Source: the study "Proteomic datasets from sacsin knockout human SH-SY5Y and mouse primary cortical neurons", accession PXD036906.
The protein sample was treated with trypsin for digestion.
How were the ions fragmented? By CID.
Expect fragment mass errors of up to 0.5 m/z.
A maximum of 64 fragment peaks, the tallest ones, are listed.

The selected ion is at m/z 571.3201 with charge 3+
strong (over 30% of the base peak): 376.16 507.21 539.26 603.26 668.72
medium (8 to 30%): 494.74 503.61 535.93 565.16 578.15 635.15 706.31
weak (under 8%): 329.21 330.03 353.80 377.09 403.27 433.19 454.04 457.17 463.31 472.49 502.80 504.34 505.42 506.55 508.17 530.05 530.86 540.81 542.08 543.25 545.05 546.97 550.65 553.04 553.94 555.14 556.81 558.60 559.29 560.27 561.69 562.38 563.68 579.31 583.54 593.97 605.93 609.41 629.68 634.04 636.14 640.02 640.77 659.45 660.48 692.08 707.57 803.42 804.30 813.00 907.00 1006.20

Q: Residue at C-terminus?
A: Lysine (K)

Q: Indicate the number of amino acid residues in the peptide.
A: 12 residues in total.

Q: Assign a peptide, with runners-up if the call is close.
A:
  (+229.16)-DFTVNTVAGAMK(+229.16) 99%

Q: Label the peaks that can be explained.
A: 376.16: y1+; 377.09: y1+ isotope; 403.27: y6++; 494.74: b7-H2O++; 503.61: b7++; 507.21: y2+; 508.17: y2+ isotope; 539.26: b8++; 578.15: y3+; 579.31: y3+ isotope; 603.26: b10++; 635.15: y4+; 636.14: y4+ isotope; 668.72: b11++; 706.31: y5+